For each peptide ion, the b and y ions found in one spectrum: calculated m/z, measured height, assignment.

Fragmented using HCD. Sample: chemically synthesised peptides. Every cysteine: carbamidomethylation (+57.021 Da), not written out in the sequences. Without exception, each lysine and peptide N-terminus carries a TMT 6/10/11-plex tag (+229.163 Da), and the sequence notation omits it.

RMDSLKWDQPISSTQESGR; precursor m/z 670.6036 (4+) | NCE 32
mz[175.119] = 20 = y1+, mz[232.140] = 10 = y2+, mz[316.673] = 270 = b3++, mz[319.172] = 80 = y3+
mz[339.164] = 20 = y6++, mz[360.189] = 10 = b4++, mz[397.242] = 20 = b6+++, mz[448.215] = 80 = y4+
mz[459.269] = 20 = b7+++, mz[497.611] = 999 = b8+++, mz[531.265] = 70 = y10++, mz[540.297] = 490 = b9+++
mz[572.648] = 400 = b10+++, mz[576.274] = 100 = y5+, mz[595.360] = 30 = b6++, mz[610.343] = 400 = b11+++
mz[632.339] = 20 = b3+, mz[639.354] = 120 = b12+++, mz[668.364] = 50 = b13+++, mz[677.321] = 90 = y6+
mz[688.400] = 20 = b7++, mz[702.047] = 30 = b14+++, mz[744.733] = 30 = b15+++, mz[745.913] = 270 = b8++
mz[764.353] = 150 = y7+, mz[787.747] = 30 = b16+++, mz[809.942] = 280 = b9++, mz[835.765] = 10 = b18+++
mz[851.385] = 599 = y8+, mz[858.469] = 10 = b10++, mz[915.011] = 40 = b11++, mz[958.527] = 10 = b12++
mz[964.469] = 70 = y9+, mz[1024.534] = 70 = y16++, mz[1061.522] = 120 = y10+, mz[1189.581] = 100 = y11+

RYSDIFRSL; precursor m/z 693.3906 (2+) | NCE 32
mz[219.134] = 40 = y2+, mz[375.235] = 30 = y3+, mz[376.200] = 100 = b4++, mz[386.271] = 190 = b1+
mz[506.277] = 50 = b6++, mz[522.303] = 110 = y4+, mz[584.327] = 490 = b7++, mz[627.843] = 150 = b8++
mz[635.388] = 999 = y5+, mz[750.414] = 60 = y6+, mz[751.394] = 909 = b4+, mz[837.446] = 20 = y7+
mz[864.478] = 40 = b5+, mz[1000.510] = 170 = y8+, mz[1011.546] = 30 = b6+

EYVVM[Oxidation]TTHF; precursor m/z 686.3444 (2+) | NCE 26
mz[303.145] = 999 = y2+, mz[359.213] = 103 = b1+, mz[404.193] = 138 = y3+, mz[505.241] = 103 = y4+
mz[522.276] = 103 = b2+, mz[603.805] = 723 = b8++, mz[621.345] = 310 = b3+, mz[652.276] = 69 = y5+
mz[720.413] = 448 = b4+, mz[751.344] = 69 = y6+, mz[867.448] = 207 = b5+, mz[968.496] = 276 = b6+
mz[1013.476] = 69 = y8+, mz[1069.544] = 723 = b7+

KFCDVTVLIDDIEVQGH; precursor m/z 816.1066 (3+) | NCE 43
mz[156.077] = 649 = y1+, mz[213.098] = 350 = y2+, mz[294.218] = 20 = b1++, mz[341.157] = 50 = y3+
mz[367.752] = 20 = b2++, mz[440.225] = 30 = y4+, mz[447.767] = 50 = b3++, mz[505.281] = 999 = b4++
mz[554.815] = 280 = b5++, mz[587.428] = 80 = b1+, mz[605.339] = 779 = b6++, mz[654.873] = 480 = b7++
mz[711.415] = 230 = b8++, mz[734.497] = 20 = b2+, mz[767.957] = 20 = b9++, mz[825.470] = 30 = b10++
mz[882.984] = 70 = b11++, mz[1009.554] = 130 = b4+, mz[1108.623] = 40 = b5+, mz[1209.670] = 60 = b6+
mz[1308.739] = 40 = b7+

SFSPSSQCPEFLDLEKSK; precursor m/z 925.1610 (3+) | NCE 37
mz[317.202] = 404 = b1+, mz[376.276] = 285 = y1+, mz[410.786] = 309 = y3++, mz[463.308] = 380 = y2+
mz[464.271] = 428 = b2+, mz[475.308] = 119 = y4++, mz[531.850] = 999 = y5++, mz[551.303] = 975 = b3+
mz[589.363] = 190 = y6++, mz[645.905] = 119 = y7++, mz[719.440] = 238 = y8++, mz[735.387] = 333 = b5+
mz[783.961] = 48 = y9++, mz[820.566] = 285 = y3+, mz[822.419] = 285 = b6+, mz[832.487] = 547 = y10++
mz[912.503] = 166 = y11++, mz[949.608] = 190 = y4+, mz[950.478] = 404 = b7+, mz[976.532] = 48 = y12++
mz[1020.048] = 71 = y13++, mz[1062.692] = 238 = y5+, mz[1110.509] = 357 = b8+, mz[1112.090] = 190 = y15++
mz[1156.088] = 95 = b16++, mz[1177.719] = 262 = y6+, mz[1290.803] = 166 = y7+, mz[1336.604] = 95 = b10+
mz[1437.872] = 71 = y8+, mz[1663.967] = 119 = y10+

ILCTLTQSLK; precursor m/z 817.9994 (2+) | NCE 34
mz[343.254] = 999 = b1+, mz[376.276] = 714 = y1+, mz[456.338] = 571 = b2+, mz[489.360] = 285 = y2+
mz[576.392] = 428 = y3+, mz[616.369] = 285 = b3+, mz[704.450] = 285 = y4+, mz[717.417] = 285 = b4+
mz[805.498] = 428 = y5+, mz[830.501] = 285 = b5+, mz[918.582] = 143 = y6+, mz[931.548] = 143 = b6+
mz[1019.630] = 143 = y7+, mz[1179.661] = 285 = y8+, mz[1292.745] = 285 = y9+

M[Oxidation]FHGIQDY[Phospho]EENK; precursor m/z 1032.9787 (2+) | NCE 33
mz[376.276] = 999 = y1+, mz[377.206] = 679 = b1+, mz[490.319] = 739 = y2+, mz[524.274] = 430 = b2+
mz[619.361] = 470 = y3+, mz[661.333] = 529 = b3+, mz[718.354] = 300 = b4+, mz[748.404] = 190 = y4+
mz[771.345] = 280 = y10++, mz[831.438] = 230 = b5+, mz[844.880] = 230 = y11++, mz[959.497] = 110 = b6+
mz[991.434] = 939 = y5+, mz[1074.524] = 250 = b7+, mz[1106.460] = 320 = y6+, mz[1347.603] = 180 = y8+
mz[1404.625] = 669 = y9+, mz[1541.683] = 190 = y10+, mz[1688.752] = 150 = y11+

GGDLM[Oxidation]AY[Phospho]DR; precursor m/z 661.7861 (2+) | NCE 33
mz[175.119] = 999 = y1+, mz[287.192] = 90 = b1+, mz[290.146] = 60 = y2+, mz[344.213] = 40 = b2+
mz[459.240] = 979 = b3+, mz[533.176] = 50 = y3+, mz[572.324] = 230 = b4+, mz[604.213] = 110 = y4+
mz[719.360] = 150 = b5+, mz[751.248] = 20 = y5+, mz[790.397] = 90 = b6+, mz[864.332] = 230 = y6+
mz[1033.426] = 30 = b7+, mz[1036.380] = 20 = y8+, mz[1148.453] = 150 = b8+

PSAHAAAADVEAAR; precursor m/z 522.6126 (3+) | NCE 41
mz[175.119] = 999 = y1+, mz[311.679] = 529 = b4++, mz[317.193] = 270 = y3+, mz[347.198] = 589 = b5++
mz[382.716] = 320 = b6++, mz[414.255] = 100 = b2+, mz[418.235] = 170 = b7++, mz[446.236] = 170 = y4+
mz[485.292] = 140 = b3+, mz[511.267] = 120 = b9++, mz[545.304] = 490 = y5+, mz[622.351] = 130 = b4+
mz[660.331] = 230 = y6+, mz[731.368] = 260 = y7+, mz[802.405] = 320 = y8+, mz[873.442] = 250 = y9+
mz[944.480] = 180 = y10+

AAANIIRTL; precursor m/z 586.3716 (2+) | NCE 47
mz[132.102] = 40 = y1+, mz[233.150] = 60 = y2+, mz[301.207] = 180 = b1+, mz[372.244] = 180 = b2+
mz[389.251] = 60 = y3+, mz[443.282] = 300 = b3+, mz[470.301] = 20 = b7++, mz[502.335] = 40 = y4+
mz[520.824] = 10 = b8++, mz[557.324] = 999 = b4+, mz[615.419] = 20 = y5+, mz[670.409] = 220 = b5+
mz[729.462] = 20 = y6+, mz[783.493] = 40 = b6+, mz[800.499] = 70 = y7+, mz[871.536] = 40 = y8+